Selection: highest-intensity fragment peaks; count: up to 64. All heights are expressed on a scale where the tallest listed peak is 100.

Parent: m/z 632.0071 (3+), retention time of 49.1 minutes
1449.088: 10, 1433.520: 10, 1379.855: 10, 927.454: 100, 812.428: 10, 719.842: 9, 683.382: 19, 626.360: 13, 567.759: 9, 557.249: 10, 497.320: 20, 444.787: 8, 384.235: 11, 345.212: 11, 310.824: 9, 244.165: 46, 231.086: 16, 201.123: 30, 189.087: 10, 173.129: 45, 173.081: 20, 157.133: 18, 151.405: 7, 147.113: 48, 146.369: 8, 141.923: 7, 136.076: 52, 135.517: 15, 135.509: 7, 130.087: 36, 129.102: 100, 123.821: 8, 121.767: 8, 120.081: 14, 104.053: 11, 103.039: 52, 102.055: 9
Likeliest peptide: RQVLEGEDIAYKFTPK [very strong, 99%]
Chemical formula: C86H136N22O26
Calculated mass: 1892.9996 Da
Precursor mass error: -0.1 ppm
Matched intensity: 59%
Bond coverage: 9 of 15
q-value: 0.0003
Source protein: Lamin-B2 (Lmnb2, P21619)
Precursor neutral mass: 1892.999 Da
Residues whose order the peaks leave open: R1-V3, I9-F13
Ion assignments: imm E = 102.06, imm F = 120.08, y1-H2O = 129.10, y1-NH3 = 130.09, imm Y = 136.08, y1 = 147.11, y2 = 244.17, y3 = 345.21, b3 = 384.24, b4 = 497.32, b5 = 626.36, b6 = 683.38, b7 = 812.43, b8 = 927.45

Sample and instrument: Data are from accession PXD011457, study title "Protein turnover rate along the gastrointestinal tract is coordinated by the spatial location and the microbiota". The sample material stems from Mus musculus. Sample details: fraction: SAX fraction pH 3. Cleaved with trypsin. Fragmentation: HCD.